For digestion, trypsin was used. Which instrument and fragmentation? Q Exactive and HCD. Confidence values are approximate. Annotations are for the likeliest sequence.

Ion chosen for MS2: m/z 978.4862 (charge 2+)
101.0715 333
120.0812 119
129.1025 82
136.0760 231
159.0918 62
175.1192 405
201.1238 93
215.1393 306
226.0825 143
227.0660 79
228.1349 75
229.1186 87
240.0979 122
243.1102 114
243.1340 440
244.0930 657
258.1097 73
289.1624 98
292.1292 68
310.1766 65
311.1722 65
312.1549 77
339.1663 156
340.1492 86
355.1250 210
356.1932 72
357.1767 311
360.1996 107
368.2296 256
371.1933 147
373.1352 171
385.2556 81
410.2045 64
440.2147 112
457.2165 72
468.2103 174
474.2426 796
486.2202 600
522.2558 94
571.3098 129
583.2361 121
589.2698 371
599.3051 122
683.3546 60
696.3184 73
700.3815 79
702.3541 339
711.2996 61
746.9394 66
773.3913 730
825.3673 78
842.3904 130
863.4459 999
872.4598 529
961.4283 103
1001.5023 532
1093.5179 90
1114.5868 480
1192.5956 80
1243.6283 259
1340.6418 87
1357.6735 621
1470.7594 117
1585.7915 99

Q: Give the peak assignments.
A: immonium Q 101.07, y1 175.12, DI-28 internal 201.12, a2 215.14, IN internal 228.13, DI internal 229.12, EQ-18 internal 240.10, b2 243.13, QD internal 244.09, EQ internal 258.11, y2 289.16, EQD-18 internal 355.13, QDI internal 357.18, y3 360.20, b3 371.19, EQD internal 373.14, y4-17 457.22, b4-18 468.21, y4 474.24, b4 486.22, a5 571.31, y5 589.27, b5 599.31, b6-17 696.32, y6 702.35, y7 773.39, b7-17 825.37, b7 842.39, y8 872.46, y9 1001.50, y10 1114.59, y11 1243.63, y12-17 1340.64, y12 1357.67, y13 1470.76, y14 1585.79

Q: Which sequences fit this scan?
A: LEQDINELEVALDNANR
Confidence: 0.99

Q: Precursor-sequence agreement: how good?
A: The m/z calculates to 978.4871, so the error is -0.9 ppm.

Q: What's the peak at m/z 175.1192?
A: The identity of the m/z 175.1192 peak is y1: the last residue (R), charge 1+.

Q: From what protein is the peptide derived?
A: Paramyosin (A0A1I8JI03), residues 1644 to 1660 (shared; other genes: 3).